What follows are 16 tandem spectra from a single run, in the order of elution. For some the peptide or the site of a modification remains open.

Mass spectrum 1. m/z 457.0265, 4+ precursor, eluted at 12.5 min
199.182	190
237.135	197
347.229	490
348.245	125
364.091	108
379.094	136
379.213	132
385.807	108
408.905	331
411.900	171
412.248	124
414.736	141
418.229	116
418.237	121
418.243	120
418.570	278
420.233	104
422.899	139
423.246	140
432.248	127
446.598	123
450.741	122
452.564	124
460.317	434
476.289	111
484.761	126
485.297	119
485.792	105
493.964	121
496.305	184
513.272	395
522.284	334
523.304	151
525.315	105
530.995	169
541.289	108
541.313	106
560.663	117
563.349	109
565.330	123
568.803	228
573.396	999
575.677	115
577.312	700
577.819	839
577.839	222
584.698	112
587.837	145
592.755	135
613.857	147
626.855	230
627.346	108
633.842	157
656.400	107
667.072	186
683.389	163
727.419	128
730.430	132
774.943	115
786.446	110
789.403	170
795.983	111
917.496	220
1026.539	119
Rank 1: HVMQRKSTGKVLLSLK [99%]
Chemical formula: C80H145N25O21S
Precursor error: +0.1 ppm
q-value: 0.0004
From protein: Quinone oxidoreductase-like protein 2 (Cryzl2, Q3UNZ8)
Explained peaks:
237.135,b2
347.229,y3
418.237,b11^3+
460.317,y4
484.761,b8^2+
513.272,b9^2+
563.349,y15^3+
568.803,b10-NH3^2+
573.396,y5
577.312,b10^2+
577.819,b10^2+ isotope
626.855,b11^2+
683.389,b12^2+
774.943,b14-NH3^2+

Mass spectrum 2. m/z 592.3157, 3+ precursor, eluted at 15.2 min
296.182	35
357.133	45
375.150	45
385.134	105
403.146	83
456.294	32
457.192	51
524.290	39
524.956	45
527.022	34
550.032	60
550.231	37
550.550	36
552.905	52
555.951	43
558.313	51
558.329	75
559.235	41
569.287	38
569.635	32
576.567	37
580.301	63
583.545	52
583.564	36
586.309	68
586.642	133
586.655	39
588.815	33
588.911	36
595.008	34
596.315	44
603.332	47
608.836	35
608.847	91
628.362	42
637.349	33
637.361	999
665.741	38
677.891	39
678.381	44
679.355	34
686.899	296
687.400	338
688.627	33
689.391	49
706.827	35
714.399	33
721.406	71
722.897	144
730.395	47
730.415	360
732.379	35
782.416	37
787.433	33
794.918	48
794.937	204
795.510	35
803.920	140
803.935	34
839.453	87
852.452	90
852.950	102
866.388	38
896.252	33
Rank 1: ADESVGTMGNRLQRIK [90%]
Chemical formula: C72H127N25O25S
Precursor error: +5.5 ppm
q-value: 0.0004
From protein: Fructose-bisphosphate aldolase B (Aldob, Q91Y97)
Explained peaks:
375.150,a4
385.134,b4-H2O
403.146,b4
558.329,y9^2+
559.235,b6
586.309,precursor-H2O^3+
586.642,precursor-NH3^3+
608.847,y10^2+
628.362,y11-H2O^2+
637.361,y11^2+
677.891,y12-H2O^2+
678.381,y12-NH3^2+
686.899,y12^2+
687.400,y12^2+ isotope
721.406,y13-H2O^2+
730.415,y13^2+
794.937,y14^2+
852.452,y15^2+
852.950,y15^2+ isotope

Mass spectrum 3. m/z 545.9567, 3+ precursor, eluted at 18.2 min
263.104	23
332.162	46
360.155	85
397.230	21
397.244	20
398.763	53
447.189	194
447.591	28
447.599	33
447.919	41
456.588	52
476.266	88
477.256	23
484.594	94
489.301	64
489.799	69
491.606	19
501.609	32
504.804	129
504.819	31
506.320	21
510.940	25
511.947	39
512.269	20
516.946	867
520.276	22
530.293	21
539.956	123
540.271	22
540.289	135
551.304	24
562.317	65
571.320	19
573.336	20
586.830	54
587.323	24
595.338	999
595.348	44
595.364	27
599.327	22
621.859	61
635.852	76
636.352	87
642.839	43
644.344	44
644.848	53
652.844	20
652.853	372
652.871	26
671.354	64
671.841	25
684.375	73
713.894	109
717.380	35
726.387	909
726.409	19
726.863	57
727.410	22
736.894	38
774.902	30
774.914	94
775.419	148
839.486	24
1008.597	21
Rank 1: SPFDPDNKRVKGIY [99%]
Chemical formula: C74H114N20O22
Precursor error: +4.0 ppm
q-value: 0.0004
From protein: Sarcosine dehydrogenase, mitochondrial (Sardh, Q99LB7)
Explained peaks:
263.104,FD internal
332.162,b3
360.155,PFD internal
447.189,b4
484.594,y12^3+
489.301,y8^2+
489.799,y8^2+ isotope
516.946,y13^3+
539.956,precursor-H2O^3+
540.289,precursor-H2O^3+ isotope
562.317,y5-NH3
586.830,y10-NH3^2+
595.338,y10^2+
642.839,b11^2+
644.344,y11-NH3^2+
644.848,y11-NH3^2+ isotope
652.853,y11^2+
671.354,b12^2+
717.380,y12-H2O^2+
726.387,y12^2+
774.914,y13^2+
775.419,y13^2+ isotope

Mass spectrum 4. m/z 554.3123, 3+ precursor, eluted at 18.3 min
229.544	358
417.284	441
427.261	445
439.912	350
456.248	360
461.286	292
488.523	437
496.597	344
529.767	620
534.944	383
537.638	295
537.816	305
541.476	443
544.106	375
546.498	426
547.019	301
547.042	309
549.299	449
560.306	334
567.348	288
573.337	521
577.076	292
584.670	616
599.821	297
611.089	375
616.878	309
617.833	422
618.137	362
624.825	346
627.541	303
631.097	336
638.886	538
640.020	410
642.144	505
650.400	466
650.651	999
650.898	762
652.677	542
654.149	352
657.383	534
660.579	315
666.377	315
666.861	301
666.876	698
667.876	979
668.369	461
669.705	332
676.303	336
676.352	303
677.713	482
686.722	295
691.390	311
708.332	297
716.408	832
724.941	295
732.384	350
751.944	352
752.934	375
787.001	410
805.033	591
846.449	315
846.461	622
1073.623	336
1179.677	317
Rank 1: GTAVTSAKVAVNGVHLH [90%]
Chemical formula: C72H121N23O22
Precursor error: +5.7 ppm
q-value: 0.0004
From protein: Serine hydrolase BPHL (Bphl, Q8R164)
Explained peaks:
666.876,y13^2+
676.352,y6
846.461,y8
1073.623,y10

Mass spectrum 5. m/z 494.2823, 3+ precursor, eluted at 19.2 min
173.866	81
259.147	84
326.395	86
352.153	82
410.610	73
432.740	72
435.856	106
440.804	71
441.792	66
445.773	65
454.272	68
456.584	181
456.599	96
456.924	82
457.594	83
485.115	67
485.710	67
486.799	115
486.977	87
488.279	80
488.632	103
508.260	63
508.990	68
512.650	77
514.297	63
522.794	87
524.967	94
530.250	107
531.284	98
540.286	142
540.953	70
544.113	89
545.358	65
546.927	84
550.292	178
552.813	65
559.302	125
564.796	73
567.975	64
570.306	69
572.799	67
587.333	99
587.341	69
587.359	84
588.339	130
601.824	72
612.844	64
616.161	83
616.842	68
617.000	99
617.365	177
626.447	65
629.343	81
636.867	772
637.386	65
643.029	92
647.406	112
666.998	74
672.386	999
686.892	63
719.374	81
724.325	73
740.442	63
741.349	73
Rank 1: HAVALTRDSERLL [90%]
Chemical formula: C63H109N21O20
Precursor error: +6.3 ppm
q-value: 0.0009
From protein: Argininosuccinate lyase (Asl, Q91YI0)
Explained peaks:
432.740,b8^2+
488.279,precursor-H2O^3+
587.333,y10^2+
617.365,y5
636.867,y11^2+
672.386,y12^2+

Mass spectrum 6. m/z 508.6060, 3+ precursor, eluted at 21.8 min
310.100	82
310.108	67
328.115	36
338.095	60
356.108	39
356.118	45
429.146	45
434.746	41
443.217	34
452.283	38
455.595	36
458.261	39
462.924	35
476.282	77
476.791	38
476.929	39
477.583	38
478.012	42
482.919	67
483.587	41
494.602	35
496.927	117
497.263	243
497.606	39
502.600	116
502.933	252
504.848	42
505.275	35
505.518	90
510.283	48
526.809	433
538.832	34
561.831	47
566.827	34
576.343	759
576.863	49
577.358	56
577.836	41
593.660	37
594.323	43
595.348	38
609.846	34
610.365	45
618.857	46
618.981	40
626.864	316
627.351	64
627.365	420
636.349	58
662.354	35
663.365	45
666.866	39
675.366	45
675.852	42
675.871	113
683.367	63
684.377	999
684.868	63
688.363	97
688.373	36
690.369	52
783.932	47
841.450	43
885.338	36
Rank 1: (ac)-NDTVTIRTRKFM [45%]; (ac)-NDTVTLRTRKFM [45%]
Explained peaks (top candidate):
356.108,b3-NH3
476.282,y7^2+
502.600,precursor-H2O^3+
502.933,precursor-NH3^3+
526.809,y8^2+
576.343,y9^2+
626.864,y10^2+
627.365,y10^2+ isotope
675.366,y11-H2O^2+
684.377,y11^2+

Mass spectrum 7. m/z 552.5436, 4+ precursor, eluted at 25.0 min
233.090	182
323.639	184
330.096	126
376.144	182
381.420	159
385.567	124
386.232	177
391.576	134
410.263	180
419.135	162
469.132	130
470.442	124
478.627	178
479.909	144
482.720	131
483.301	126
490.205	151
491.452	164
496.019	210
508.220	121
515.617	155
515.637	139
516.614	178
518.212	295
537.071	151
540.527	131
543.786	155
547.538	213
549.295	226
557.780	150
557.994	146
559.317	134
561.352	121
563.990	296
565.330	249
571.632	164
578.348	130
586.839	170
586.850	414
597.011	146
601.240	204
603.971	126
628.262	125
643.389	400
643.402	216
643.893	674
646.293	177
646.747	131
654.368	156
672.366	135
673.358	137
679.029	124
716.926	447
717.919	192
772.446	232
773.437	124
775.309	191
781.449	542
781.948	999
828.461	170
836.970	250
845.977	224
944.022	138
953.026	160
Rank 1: SSEDVQEFLEIYRKHKAK [90%]
Chemical formula: C98H155N27O31
Precursor error: +3.2 ppm
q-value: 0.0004
From protein: Fructose-1,6-bisphosphatase 1 (Fbp1, Q9QXD6)
Explained peaks:
419.135,b4
483.301,y4
518.212,b5
561.352,IYRK internal
563.990,y13^3+
586.850,y9^2+
597.011,y14^3+
628.262,b6-H2O
643.389,y10^2+
716.926,y11^2+
772.446,y12-H2O^2+
775.309,b7
781.449,y12^2+
781.948,y12^2+ isotope
836.970,y13-NH3^2+
944.022,y15-NH3^2+

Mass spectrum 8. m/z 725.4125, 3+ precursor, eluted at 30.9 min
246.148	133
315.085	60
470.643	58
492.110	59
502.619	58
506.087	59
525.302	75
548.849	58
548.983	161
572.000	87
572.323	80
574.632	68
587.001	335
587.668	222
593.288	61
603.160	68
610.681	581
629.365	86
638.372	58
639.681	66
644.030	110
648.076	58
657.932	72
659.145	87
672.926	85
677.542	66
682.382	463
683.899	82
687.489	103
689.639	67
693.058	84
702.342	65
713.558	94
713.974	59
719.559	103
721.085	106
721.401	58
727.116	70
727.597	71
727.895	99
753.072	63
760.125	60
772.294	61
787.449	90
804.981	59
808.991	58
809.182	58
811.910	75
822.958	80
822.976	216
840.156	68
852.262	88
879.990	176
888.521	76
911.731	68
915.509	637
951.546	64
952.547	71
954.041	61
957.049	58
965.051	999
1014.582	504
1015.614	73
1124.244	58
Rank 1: MARATLAQRPAPVPLANAVVQ [90%]
Chemical formula: C95H164N30O26S
Precursor error: +0.1 ppm
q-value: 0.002
From protein: MYG1 exonuclease (Myg1, Q9JK81)
Explained peaks:
246.148,y2
682.382,b13^2+
787.449,b15^2+
822.976,b16^2+
879.990,b17^2+
915.509,b18^2+
965.051,b19^2+
1014.582,b20^2+

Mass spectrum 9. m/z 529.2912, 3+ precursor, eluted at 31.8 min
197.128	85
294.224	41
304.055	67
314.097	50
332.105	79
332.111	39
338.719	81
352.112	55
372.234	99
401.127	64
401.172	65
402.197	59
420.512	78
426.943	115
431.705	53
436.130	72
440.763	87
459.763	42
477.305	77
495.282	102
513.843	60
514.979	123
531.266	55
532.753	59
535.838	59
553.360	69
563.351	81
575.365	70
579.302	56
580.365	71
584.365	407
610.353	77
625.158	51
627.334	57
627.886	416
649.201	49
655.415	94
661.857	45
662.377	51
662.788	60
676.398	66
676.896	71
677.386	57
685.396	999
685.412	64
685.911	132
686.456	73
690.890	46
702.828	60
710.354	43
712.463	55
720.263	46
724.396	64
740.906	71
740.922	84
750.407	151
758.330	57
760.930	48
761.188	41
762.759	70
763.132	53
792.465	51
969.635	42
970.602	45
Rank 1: SEDSPTIEAVRLLR [90%]
Chemical formula: C67H116N20O24
Precursor error: +2.9 ppm
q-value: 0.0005
From protein: Delta-aminolevulinic acid dehydratase (Alad, P10518)
Explained peaks:
314.097,b3-H2O
332.111,b3
401.127,b4-H2O
535.838,y9^2+
575.365,y10-H2O^2+
584.365,y10^2+
627.886,y11^2+
676.398,y12-H2O^2+
676.896,y12-H2O^2+ isotope
685.396,y12^2+
740.906,y13-H2O^2+
969.635,y8

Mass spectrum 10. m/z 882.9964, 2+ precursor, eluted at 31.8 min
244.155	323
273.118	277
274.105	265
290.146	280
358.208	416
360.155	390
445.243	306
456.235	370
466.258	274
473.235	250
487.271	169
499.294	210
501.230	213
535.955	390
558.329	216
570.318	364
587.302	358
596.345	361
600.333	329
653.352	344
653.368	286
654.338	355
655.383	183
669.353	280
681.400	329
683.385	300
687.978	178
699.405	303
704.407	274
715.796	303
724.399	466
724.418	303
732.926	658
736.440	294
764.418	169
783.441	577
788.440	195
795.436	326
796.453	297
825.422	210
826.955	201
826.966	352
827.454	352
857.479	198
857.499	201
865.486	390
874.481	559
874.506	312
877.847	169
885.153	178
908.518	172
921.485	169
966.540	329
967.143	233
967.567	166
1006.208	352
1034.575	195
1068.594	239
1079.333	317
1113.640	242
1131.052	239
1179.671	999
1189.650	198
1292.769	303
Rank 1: ISTGNIITGLAAGAKSYK [90%]
Chemical formula: C78H133N21O25
Precursor error: +0.1 ppm
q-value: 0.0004
From protein: Carbamoyl-phosphate synthase [ammonia], mitochondrial (Cps1, Q8C196)
Explained peaks:
273.118,TGN internal
445.243,a5
473.235,b5
596.345,y5
653.368,y6
681.400,b7-H2O
699.405,b7
724.399,y7
795.436,y8
857.479,b9
874.481,precursor-NH3^2+
908.518,y9
1179.671,y12
1292.769,y13

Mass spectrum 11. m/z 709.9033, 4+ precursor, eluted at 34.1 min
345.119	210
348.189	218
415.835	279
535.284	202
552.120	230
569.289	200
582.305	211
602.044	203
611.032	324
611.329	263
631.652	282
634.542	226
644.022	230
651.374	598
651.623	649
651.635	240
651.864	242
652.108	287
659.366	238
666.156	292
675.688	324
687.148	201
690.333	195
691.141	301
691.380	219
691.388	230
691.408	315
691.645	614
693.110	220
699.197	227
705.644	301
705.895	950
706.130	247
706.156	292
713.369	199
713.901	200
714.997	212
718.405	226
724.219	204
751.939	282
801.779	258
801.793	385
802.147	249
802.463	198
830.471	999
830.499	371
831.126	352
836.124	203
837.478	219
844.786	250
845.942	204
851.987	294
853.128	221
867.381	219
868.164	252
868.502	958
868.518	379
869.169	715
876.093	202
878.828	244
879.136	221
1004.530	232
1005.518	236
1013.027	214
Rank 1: SFISKDSIQKSLHMYLEKLKQKKG [90%]
Chemical formula: C128H214N34O36S
Precursor error: +5.6 ppm
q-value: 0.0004
From protein: Enoyl-CoA delta isomerase 1, mitochondrial (Eci1, P42125)
Explained peaks:
348.189,b3
611.032,y15^3+
611.329,b11^2+
651.374,y22^4+
651.623,y22^4+ isotope
659.366,b12-NH3^2+
691.408,y17^3+
705.644,precursor-NH3^4+
705.895,precursor-NH3^4+ isotope
751.939,y12^2+
830.471,y21^3+
851.987,y14^2+
868.164,y22^3+
1004.530,b17^2+

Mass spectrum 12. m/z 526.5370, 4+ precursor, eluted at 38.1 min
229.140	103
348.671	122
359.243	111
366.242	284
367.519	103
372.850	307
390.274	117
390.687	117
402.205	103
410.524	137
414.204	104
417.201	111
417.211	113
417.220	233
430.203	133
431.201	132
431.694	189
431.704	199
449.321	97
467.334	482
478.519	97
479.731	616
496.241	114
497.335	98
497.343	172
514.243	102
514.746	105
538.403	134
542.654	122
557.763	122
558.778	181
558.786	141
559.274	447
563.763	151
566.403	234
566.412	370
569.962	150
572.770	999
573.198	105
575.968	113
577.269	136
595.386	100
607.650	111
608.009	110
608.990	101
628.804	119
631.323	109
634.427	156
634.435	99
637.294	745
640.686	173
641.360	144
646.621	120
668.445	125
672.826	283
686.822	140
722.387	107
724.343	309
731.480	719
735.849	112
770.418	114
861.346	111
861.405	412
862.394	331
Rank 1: HFGRSEFPWEVPKKLVF [90%]
Chemical formula: C103H147N25O23
Precursor error: +4.1 ppm
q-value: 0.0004
From protein: S-adenosylmethionine synthase isoform type-1 (Mat1a, Q91X83)
Explained peaks:
348.671,b6-H2O^2+
366.242,y6^2+
430.203,GRSE internal
431.201,b7^2+
467.334,PKKL internal
479.731,b8^2+
563.763,b9-H2O^2+
566.403,PKKLV internal
572.770,b9^2+
575.968,b14^3+
634.427,y5
637.294,b10^2+
686.822,b11^2+
731.480,y6
861.405,b7

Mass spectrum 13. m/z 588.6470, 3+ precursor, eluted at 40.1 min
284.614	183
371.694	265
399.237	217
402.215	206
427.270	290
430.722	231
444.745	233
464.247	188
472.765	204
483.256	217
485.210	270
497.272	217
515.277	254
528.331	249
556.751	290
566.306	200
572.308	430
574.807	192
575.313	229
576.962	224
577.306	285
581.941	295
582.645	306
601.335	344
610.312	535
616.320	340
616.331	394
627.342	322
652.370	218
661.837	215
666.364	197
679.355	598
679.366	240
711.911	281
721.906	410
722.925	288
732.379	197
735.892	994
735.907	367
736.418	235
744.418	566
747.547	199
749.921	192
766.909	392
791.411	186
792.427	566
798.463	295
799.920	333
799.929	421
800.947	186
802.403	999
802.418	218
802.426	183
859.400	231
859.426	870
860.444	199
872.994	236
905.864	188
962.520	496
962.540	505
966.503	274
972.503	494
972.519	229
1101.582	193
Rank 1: KSADTLWGIQKELQF [99%]
Chemical formula: C81H126N20O24
Precursor error: -3.5 ppm
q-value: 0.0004
From protein: L-lactate dehydrogenase A chain (Ldha, P06151)
Explained peaks:
444.745,y7-NH3^2+
472.765,y8-H2O^2+
566.306,y9-NH3^2+
574.807,y9^2+
575.313,y9^2+ isotope
582.645,precursor-H2O^3+
616.331,b6
679.355,b12^2+
735.907,b13^2+
791.411,b14-NH3^2+
792.427,y6
799.929,b14^2+
802.403,b7
859.426,b8
962.540,y8
972.519,b9

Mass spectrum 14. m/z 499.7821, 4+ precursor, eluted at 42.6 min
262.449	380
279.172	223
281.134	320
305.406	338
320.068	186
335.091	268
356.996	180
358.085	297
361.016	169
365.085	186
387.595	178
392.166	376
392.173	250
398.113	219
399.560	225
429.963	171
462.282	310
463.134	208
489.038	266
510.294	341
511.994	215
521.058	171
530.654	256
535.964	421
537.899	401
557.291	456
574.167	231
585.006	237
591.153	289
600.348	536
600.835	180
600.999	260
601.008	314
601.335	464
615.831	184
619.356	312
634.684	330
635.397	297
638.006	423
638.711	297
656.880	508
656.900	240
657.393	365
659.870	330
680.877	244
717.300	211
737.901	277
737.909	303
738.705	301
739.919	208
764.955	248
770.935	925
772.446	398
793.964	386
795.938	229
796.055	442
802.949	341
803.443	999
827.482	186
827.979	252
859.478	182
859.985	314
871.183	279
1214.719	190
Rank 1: M(ox)LMPKKNRIAIYELLF [45%]; MLM(ox)PKKNRIAIYELLF [45%]
Explained peaks (top candidate):
279.172,y2
392.166,b3
600.348,b10^2+
656.880,b11^2+
793.964,y13-H2O^2+
802.949,b13^2+
859.478,b14^2+
859.985,y14-NH3^2+

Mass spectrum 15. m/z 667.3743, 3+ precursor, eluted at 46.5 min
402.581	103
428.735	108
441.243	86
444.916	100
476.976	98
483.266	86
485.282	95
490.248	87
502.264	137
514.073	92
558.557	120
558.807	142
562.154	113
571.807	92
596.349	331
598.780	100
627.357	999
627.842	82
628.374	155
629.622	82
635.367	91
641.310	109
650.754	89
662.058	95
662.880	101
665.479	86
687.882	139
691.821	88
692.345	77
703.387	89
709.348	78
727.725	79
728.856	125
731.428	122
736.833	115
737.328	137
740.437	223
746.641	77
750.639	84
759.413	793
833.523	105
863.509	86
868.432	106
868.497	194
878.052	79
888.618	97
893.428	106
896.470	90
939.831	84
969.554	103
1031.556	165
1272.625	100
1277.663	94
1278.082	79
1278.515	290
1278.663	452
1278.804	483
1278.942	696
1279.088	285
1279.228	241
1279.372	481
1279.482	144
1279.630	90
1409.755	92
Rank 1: (ac)-ARNVLYPLYQLGGPQLR [99%]
Chemical formula: C92H146N26O24
Precursor error: +0.4 ppm
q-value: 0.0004
From protein: Large ribosomal subunit protein uL23m (Mrpl23, O35972)
Explained peaks:
428.735,b7^2+
483.266,b4
485.282,b8^2+
502.264,PLYQ internal
596.349,b5
627.357,y6
740.437,y7
759.413,b6
868.497,y8
969.554,b8
1031.556,y9

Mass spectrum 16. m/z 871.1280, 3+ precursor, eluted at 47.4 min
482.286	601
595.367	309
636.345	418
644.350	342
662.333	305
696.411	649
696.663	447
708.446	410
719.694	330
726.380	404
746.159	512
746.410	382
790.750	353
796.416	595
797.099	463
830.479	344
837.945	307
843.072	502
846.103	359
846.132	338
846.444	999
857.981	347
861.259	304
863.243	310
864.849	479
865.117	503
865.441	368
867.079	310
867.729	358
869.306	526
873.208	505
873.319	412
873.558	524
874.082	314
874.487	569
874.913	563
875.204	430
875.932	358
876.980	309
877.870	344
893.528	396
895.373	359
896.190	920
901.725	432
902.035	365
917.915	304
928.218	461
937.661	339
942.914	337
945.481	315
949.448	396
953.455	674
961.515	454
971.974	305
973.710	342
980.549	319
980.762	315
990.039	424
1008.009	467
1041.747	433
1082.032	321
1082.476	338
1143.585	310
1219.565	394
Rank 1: (pyro)-QLPKFEDGDLTLYQSNAILRHLG [90%]
Chemical formula: C118H183N31O36
Precursor error: +6.9 ppm
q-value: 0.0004
Explained peaks:
482.286,y4
595.367,y5
636.345,y11^2+
662.333,b12-NH3^2+
708.446,y6
726.380,b6
796.416,y21^3+
865.117,precursor-H2O^3+
865.441,precursor-NH3^3+
876.980,y16-H2O^2+
893.528,y8
980.549,y9
1008.009,y18^2+
1143.585,b20^2+

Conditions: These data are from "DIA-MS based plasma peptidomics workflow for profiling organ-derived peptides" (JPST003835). Sample: Mus musculus. Sample conditions: material: liver; extract: endogenous peptide extract. Enzyme: none (no digestion step). Spectra from timsTOF HT.